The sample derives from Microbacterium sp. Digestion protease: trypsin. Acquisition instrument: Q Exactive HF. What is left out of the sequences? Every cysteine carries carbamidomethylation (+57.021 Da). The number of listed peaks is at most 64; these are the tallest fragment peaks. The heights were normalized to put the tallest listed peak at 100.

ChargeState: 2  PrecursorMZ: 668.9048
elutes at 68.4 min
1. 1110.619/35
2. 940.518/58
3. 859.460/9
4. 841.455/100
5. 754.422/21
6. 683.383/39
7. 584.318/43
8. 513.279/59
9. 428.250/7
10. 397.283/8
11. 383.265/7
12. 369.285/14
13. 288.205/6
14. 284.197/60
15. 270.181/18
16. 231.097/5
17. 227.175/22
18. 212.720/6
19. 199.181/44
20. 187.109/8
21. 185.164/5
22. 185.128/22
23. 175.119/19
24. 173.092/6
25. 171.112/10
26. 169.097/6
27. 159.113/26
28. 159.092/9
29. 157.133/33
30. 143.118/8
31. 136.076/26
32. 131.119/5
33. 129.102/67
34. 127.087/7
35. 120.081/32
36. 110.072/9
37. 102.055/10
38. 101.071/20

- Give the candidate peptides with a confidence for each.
  LIGLVSAVAPPSGR
Conf.: highly likely
Lower-ranked matches: n/a

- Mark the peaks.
  143.118 [int IG-28] | 159.113 [int VS-28] | 169.097 [int AP] | 171.112 [int IG] | 175.119 [y1] | 187.109 [int VS] | 199.181 [a2] | 227.175 [b2] | 270.181 [int GLV] | 284.197 [b3] | 369.285 [a4] | 383.265 [int IGLV] | 397.283 [b4] | 513.279 [y5] | 584.318 [y6] | 683.383 [y7] | 754.422 [y8] | 841.455 [y9] | 940.518 [y10] | 1110.619 [y12]

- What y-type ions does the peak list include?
  y1, y5, y6, y7, y8, y9, y10 and y12.

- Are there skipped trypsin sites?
  No, none.